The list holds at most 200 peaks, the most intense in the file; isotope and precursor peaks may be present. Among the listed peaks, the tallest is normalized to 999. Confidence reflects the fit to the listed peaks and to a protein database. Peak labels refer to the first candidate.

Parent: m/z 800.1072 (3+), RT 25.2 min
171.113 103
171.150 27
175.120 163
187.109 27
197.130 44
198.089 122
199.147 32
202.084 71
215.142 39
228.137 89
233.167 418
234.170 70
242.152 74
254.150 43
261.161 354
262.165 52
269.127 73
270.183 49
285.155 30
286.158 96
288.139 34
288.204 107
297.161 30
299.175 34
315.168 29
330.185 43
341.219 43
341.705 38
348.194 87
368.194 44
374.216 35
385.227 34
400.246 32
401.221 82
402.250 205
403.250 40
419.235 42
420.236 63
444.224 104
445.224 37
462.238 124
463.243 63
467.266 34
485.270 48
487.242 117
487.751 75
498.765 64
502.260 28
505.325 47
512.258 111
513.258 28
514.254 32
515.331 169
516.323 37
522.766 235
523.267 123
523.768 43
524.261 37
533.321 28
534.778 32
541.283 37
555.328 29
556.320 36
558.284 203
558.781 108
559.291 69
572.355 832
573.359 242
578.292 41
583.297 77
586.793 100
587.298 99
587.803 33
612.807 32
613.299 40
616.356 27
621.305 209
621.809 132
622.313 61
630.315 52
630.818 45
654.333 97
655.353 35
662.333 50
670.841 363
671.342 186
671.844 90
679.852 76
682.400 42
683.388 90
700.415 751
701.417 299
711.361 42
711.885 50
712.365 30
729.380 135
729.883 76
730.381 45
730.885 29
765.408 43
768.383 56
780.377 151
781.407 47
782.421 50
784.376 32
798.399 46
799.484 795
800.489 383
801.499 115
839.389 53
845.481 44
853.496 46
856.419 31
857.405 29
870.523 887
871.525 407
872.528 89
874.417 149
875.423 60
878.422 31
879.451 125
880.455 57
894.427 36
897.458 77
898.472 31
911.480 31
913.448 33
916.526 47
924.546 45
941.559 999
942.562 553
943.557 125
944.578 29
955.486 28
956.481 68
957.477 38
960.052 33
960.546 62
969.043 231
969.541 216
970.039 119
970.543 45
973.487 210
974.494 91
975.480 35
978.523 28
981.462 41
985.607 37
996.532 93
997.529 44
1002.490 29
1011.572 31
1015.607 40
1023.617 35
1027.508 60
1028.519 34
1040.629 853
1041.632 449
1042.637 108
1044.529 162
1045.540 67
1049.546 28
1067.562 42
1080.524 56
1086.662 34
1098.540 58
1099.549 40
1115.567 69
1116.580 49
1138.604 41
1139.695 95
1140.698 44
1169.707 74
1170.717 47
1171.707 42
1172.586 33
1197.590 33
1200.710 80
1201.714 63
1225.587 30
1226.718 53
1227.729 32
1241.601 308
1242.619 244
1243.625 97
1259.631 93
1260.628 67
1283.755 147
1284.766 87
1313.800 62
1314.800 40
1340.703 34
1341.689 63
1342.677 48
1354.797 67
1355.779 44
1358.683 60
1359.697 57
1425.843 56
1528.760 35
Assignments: 171.113 int VA; 171.150 int VV-CO; 175.120 y1; 187.109 int SV; 199.147 int VV; 202.084 int SN; 228.137 int VQ; 233.167 a2; 234.170 a2 isotope; 242.152 int VAA; 261.161 b2; 262.165 b2 isotope; 270.183 int VVA; 288.204 y2; 299.175 int AVQ; 315.168 int ISN; 330.185 b3-H2O; 341.219 int LNL; 348.194 b3; 385.227 y3-NH3; 400.246 y7++; 402.250 y3; 403.250 y3 isotope; 444.224 b4-H2O; 445.224 b4-H2O isotope; 462.238 b4; 463.243 b4 isotope; 512.258 int PPSMV; 513.258 int PPSMV isotope; 515.331 y4; 541.283 b5-H2O; 555.328 y5-NH3; 572.355 y5; 573.359 y5 isotope; 583.297 int PPSMVA; 683.388 y6-NH3; 700.415 y6; 701.417 y6 isotope; 853.496 y8-NH3; 856.419 b8-H2O; 870.523 y8; 871.525 y8 isotope; 872.528 y8 2nd isotope; 874.417 b8; 875.423 b8 isotope; 941.559 y9; 942.562 y9 isotope; 943.557 y9 2nd isotope; 955.486 b9-H2O; 969.043 y20++; 969.541 y20++ isotope; 970.039 y20++ 2nd isotope; 970.543 y20++ 3rd isotope; 973.487 b9; 974.494 b9 isotope; 1027.508 b10-NH3; 1028.519 b10-NH3 isotope; 1040.629 y10; 1041.632 y10 isotope; 1042.637 y10 2nd isotope; 1044.529 b10; 1045.540 b10 isotope; 1098.540 b11-NH3; 1099.549 b11-NH3 isotope; 1115.567 b11; 1139.695 y11; 1140.698 y11 isotope; 1172.586 b12; 1226.718 y12; 1227.729 y12 isotope; 1241.601 b13-H2O; 1259.631 b13; 1260.628 b13 isotope; 1283.755 y13; 1284.766 y13 isotope; 1354.797 y14; 1358.683 b14; 1359.697 b14 isotope; 1425.843 y15
First choice: FISNPPSMVAAGSVVAAVQGLNLR
How sure: confident, 99%
Modified residues: none
Calculated monoisotopic mass: 2397.2838 Da
Precursor error: +6.6 ppm
Explained intensity: 59%
Backbone bonds with an ion: 19 of 23
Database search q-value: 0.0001
Organism: Homo sapiens

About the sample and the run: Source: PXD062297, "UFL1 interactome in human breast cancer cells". Species sampled: Homo sapiens. Sample conditions: strain: MDA-MB-231; material: cells; genotype: stable expression of Flag-UFL1; treatment: MG132; anti-Flag pull-down of Flag-UFL1; time: 6 h MG132; extract: anti-Flag immunoprecipitate, in-gel tryptic digest. Protease for the digest: trypsin. Run on Q Exactive, fragmented with HCD.